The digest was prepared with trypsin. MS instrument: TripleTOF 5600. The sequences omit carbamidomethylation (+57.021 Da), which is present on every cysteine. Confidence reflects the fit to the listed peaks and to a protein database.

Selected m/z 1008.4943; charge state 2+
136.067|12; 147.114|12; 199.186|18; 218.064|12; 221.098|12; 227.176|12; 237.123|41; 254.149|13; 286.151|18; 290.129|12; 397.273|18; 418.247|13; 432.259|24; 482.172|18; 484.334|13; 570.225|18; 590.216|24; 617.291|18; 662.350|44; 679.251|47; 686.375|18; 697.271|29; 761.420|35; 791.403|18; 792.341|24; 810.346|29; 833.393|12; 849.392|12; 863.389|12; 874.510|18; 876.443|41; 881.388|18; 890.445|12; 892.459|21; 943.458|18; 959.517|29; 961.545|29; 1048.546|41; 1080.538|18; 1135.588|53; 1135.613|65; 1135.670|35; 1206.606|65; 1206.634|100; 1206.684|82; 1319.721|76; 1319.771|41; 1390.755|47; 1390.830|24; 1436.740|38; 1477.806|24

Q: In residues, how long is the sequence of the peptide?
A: Peptide length = 19 residues.

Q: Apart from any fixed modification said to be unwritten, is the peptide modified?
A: No, there is none to report.

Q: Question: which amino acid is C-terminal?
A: K = lysine.

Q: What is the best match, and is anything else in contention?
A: TYGCGSAIASSSLVTEWVK 99%

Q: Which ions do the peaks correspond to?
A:
147.114  y1+
237.123  a2+
432.259  y3+
482.172  b4+
662.350  y5+
679.251  b7-H2O+
697.271  b7+
761.420  y6+
792.341  b8-H2O+
810.346  b8+
874.510  y7+
876.443  y17++
881.388  b9+
961.545  y8+
1135.588  y10+
1206.634  y11+
1319.721  y12+
1390.755  y13+
1477.806  y14+

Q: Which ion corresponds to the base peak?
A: m/z 1206.634: y11+, the last 11 residues (ASSSLVTEWVK), charge 1+.

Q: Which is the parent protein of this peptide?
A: Iron-sulfur cluster assembly scaffold protein IscU (iscU, P0ACD6), residues 60 to 78.

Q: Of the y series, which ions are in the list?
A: y1, y3, y5, y6, y7, y8, y10, y11, y12, y13, y14 and y17.

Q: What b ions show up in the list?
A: b4, b7, b8 and b9.